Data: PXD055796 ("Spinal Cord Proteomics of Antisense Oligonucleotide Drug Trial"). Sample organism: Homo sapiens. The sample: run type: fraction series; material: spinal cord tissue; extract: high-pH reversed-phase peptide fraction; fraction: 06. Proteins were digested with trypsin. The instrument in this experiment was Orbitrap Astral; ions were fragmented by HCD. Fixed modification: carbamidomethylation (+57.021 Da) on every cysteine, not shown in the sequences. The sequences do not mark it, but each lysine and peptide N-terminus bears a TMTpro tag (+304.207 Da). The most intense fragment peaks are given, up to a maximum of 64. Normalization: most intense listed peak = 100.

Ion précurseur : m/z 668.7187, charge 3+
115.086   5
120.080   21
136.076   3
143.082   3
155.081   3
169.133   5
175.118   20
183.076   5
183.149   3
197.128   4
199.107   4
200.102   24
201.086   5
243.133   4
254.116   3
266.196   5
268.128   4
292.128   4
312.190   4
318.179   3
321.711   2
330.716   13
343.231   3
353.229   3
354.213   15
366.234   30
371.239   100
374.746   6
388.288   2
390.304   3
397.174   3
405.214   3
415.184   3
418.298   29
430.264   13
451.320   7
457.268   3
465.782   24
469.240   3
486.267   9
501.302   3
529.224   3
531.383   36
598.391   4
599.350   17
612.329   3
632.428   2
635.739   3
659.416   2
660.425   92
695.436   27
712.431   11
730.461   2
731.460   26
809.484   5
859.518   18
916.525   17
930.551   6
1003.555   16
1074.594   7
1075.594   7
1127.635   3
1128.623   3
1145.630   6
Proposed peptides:
  LLEAQAASGFLLDPVR (99%)
Theoretical neutral mass: 2003.1376 Da
Share of listed intensity explained: 73%
Backbone bonds with an ion: 13 of 15
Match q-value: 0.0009
From protein: Plectin (PLEC, Q15149)
Position in protein: 2866-2881
Organism: Homo sapiens
Neutral mass: 2003.134 Da
Residues the ladder does not order: G9-F10, P14-V15
Peaks accounted for: 175.118 = y1; 371.239 = y3; 486.267 = y4; 599.350 = y5; 712.431 = y6; 916.525 = y8; 1003.555 = y9; 1074.594 = y10; 418.298 = b1; 531.383 = b2; 660.425 = b3; 731.460 = b4; 859.518 = b5; 930.551 = b6; 353.229 = y3-H2O; 354.213 = y3-NH3; 469.240 = y4-NH3; 1127.635 = b9-H2O; 1128.623 = b9-NH3; 390.304 = a1; 632.428 = a3; 115.086 = internal AA-CO; 143.082 = internal AA; 169.133 = internal PV-CO; 183.076 = internal EA-H2O; 197.128 = internal PV; 200.102 = internal AQ; 201.086 = internal EA; 243.133 = internal LE; 292.128 = internal SGF; 318.179 = internal GFL; 405.214 = internal SGFL; 120.080 = immonium F; 1075.594 = y10 13C